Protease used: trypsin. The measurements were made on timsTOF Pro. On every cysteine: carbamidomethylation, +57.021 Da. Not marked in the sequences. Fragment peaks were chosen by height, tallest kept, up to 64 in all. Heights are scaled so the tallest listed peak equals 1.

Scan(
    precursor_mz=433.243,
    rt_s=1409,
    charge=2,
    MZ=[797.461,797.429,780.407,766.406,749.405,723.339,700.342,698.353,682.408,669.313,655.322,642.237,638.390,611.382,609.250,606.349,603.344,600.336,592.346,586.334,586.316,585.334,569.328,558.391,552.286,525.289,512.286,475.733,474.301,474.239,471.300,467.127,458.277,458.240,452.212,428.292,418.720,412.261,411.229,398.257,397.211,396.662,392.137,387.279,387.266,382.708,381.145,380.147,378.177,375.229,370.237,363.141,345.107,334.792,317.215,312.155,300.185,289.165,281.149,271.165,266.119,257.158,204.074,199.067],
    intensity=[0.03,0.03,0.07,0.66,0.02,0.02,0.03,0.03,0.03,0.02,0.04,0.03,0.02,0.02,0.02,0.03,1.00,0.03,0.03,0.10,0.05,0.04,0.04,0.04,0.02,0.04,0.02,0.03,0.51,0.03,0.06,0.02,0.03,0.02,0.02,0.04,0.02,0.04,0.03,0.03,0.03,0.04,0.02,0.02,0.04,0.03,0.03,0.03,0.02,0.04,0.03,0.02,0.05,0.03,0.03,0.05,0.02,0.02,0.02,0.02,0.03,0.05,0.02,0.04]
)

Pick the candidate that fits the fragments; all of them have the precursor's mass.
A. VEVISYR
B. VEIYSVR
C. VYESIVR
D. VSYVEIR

The answer is C, VYESIVR.

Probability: 0.98
Labelled peaks: y2-NH3 (257.16); YES internal (380.15); y3 (387.27); y4 (474.30); y5-H2O (585.33); y5-NH3 (586.32); y5 (603.34); y6 (766.41)